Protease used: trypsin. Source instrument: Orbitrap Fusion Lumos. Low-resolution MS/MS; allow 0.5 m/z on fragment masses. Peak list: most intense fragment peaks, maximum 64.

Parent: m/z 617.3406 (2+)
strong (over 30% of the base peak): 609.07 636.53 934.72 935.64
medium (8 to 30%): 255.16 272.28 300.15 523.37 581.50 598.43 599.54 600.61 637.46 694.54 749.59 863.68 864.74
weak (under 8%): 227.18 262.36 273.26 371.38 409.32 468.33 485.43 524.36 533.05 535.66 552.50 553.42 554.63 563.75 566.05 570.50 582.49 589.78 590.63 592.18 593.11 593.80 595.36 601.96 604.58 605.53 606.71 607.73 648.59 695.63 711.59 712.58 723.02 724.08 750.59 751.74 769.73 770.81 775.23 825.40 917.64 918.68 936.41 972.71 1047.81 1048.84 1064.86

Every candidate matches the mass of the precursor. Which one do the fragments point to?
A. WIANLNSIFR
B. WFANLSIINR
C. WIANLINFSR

The answer is C, WIANLINFSR.

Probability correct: 0.99
Matched peaks:
262.36 → y2
409.32 → y3
523.37 → y4
636.53 → y5
749.59 → y6
863.68 → y7
934.72 → y8
1047.81 → y9
300.15 → b2
371.38 → b3
485.43 → b4
598.43 → b5
711.59 → b6
972.71 → b8
917.64 → y8-NH3
468.33 → b4-NH3
581.50 → b5-NH3
694.54 → b6-NH3
272.28 → a2
570.50 → a5
524.36 → y4 13C
582.49 → b5-NH3 13C
637.46 → y5 13C
695.63 → b6-NH3 13C
712.58 → b6 13C
750.59 → y6 13C
864.74 → y7 13C
918.68 → y8-NH3 13C
935.64 → y8 13C
1048.84 → y9 13C